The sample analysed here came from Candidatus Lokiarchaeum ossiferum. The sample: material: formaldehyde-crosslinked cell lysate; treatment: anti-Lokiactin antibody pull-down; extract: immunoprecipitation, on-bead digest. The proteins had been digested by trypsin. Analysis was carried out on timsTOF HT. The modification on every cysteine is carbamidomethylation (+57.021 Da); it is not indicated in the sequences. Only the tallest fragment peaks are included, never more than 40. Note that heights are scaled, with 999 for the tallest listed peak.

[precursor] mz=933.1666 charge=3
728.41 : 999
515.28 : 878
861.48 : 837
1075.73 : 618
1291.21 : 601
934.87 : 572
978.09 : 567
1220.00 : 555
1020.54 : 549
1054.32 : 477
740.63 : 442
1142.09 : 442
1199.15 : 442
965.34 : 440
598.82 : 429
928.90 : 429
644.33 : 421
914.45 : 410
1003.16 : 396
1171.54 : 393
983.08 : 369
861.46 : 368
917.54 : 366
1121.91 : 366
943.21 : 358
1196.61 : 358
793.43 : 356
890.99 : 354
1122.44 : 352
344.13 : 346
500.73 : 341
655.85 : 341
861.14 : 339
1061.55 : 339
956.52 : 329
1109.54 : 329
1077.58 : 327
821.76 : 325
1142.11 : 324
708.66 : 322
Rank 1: SEGKIEEIVEVEPPKIPMDFAQALK
Assignment confidence: highly likely
Other possibilities: -
Molecular formula: C126H205N29O40S | Error: +5.7 ppm | Cleavages seen: 6 of 24 | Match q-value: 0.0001 | Protein: ATP citrate synthase (NEF87_000072, A0ABY6HJT3) | Residues: 322-346 | Taxon: Candidatus Lokiarchaeum
Labelled peaks:
344.13  int(PMD)
515.28  b5
644.33  b6
728.41  y13(2+)
861.14  y23(3+)
861.48  y23(3+)+i
956.52  y17(2+)
1020.54  y9
1077.58  y19(2+)
1142.11  y20(2+)
1196.61  b11-NH3
1291.21  y23(2+)